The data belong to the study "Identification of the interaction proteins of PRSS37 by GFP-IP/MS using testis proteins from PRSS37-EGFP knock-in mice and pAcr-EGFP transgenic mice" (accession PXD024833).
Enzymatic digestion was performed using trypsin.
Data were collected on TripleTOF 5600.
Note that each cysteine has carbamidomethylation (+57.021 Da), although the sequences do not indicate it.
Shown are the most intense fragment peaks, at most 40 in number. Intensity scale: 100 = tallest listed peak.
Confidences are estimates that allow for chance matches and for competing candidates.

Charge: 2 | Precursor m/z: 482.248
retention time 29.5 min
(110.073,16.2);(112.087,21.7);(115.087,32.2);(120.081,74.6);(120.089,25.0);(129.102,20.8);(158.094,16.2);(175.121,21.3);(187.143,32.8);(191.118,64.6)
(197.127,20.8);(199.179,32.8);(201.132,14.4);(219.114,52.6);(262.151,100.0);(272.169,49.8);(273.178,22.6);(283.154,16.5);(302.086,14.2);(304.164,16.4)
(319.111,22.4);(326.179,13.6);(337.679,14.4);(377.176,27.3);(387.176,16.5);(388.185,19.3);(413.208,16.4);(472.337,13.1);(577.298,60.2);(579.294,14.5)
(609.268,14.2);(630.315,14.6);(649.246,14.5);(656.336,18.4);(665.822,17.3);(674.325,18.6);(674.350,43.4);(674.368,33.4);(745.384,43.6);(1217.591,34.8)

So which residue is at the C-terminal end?
R = arginine.

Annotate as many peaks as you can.
112.09 imm. R-NH3, 120.08 imm. F, 158.09 y1-NH3, 175.12 y1, 191.12 a2, 219.11 b2, 262.15 y2, 337.68 y6(2+), 377.18 y3, 413.21 internal-PSLD, 577.30 y5, 656.34 y6-H2O, 674.35 y6, 745.38 y7

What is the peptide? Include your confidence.
AFAPSLDSR
Confidence: near certain
Not ruled out: -

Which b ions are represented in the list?
b2.

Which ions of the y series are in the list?
y1, y2, y3, y5, y6 and y7.

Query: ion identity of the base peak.
m/z 262.151, ion y2, the last 2 residues (SR), charge 1+.